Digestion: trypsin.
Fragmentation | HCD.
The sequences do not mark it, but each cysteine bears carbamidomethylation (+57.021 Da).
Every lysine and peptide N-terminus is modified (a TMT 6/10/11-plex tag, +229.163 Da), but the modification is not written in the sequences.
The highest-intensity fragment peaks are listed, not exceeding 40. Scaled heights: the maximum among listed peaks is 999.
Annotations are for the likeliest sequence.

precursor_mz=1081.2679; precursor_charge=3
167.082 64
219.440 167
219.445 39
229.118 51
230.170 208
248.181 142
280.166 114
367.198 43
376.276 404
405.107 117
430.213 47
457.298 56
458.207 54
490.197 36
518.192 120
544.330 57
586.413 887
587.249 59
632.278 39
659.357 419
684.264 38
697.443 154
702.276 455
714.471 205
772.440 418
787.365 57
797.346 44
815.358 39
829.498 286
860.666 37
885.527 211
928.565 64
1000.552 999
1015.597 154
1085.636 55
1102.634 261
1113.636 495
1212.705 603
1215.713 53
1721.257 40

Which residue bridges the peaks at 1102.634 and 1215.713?
The difference is 113.079, which corresponds to leucine or isoleucine (L/I), residue mass 113.084.

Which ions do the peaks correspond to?
376.28 y1, 586.41 y3, 714.47 y4, 829.50 y5, 928.57 y6, 1015.60 y7, 1102.63 y8, 1215.71 y9, 457.30 b2, 544.33 b3, 659.36 b4, 772.44 b5, 885.53 b6, 1000.55 b7, 1113.64 b8, 1212.71 b9, 697.44 y4-NH3, 1085.64 a8, 229.12 internal DL, 405.11 internal CED, 458.21 internal PSLC, 490.20 internal SLCE, 518.19 internal LCED, 587.25 internal PSLCE, 702.28 internal PSLCED, 230.17 whole tag

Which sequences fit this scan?
NLSDLIDLVPSLCEDLLSSVDQPLK [firm]

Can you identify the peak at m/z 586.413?
That's y3 at m/z 586.413, in other words the last 3 residues (PLK), charge 1+.

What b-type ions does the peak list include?
b2, b3, b4, b5, b6, b7, b8 and b9.

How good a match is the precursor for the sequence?
theoretical_mz=1081.2596; error=+7.7 ppm.